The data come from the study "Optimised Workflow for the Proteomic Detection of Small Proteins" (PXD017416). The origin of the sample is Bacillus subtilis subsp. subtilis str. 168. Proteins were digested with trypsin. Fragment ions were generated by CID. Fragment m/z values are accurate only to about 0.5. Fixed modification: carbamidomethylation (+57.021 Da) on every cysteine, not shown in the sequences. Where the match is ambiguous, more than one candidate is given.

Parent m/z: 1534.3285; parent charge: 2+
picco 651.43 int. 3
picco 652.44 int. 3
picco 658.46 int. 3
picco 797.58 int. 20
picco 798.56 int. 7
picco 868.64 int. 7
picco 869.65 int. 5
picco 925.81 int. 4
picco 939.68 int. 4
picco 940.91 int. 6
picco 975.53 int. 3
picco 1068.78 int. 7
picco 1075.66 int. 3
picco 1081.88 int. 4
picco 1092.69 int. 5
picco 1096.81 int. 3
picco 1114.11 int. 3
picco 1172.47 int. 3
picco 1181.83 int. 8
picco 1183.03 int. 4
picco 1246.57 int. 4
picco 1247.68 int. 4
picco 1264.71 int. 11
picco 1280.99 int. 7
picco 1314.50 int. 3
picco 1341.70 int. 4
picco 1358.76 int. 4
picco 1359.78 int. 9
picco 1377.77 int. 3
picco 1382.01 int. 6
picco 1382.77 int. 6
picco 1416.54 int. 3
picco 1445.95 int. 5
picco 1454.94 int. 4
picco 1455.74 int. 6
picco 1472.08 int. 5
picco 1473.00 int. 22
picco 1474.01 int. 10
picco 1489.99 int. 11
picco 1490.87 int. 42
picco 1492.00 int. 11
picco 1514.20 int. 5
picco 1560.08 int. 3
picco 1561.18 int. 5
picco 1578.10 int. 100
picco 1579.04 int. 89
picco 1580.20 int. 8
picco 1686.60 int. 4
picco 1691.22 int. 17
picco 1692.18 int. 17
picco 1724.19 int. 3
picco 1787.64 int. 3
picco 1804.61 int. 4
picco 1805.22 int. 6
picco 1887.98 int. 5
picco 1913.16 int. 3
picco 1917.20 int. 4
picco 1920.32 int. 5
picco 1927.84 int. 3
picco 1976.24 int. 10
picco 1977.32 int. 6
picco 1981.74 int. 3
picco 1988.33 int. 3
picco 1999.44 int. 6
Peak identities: y7 at 797.58, y7 isotope at 798.56, y8 at 868.64, y8 isotope at 869.65, y9 at 939.68, y10 at 1068.78, b10-NH3 at 1075.66, b10 at 1092.69, y11 at 1181.83, y11 isotope at 1183.03, b12 at 1264.71, y12 at 1280.99, b13-H2O at 1359.78, b13 at 1377.77, y13 at 1382.01, b14 at 1490.87, b14 isotope at 1492.00, y15-H2O at 1560.08, y15 at 1578.10, y15 isotope at 1579.04, y16 at 1691.22, y16 isotope at 1692.18, y19 at 1976.24, y19 isotope at 1977.32
Proposed peptide: IGMTQVFAEN[+0.9840]GDLIPVTVIEAAPNVVLQK (prob. 0.65); IGMTQ[+0.9840]VFAENGDLIPVTVIEAAPNVVLQK (prob. 0.15)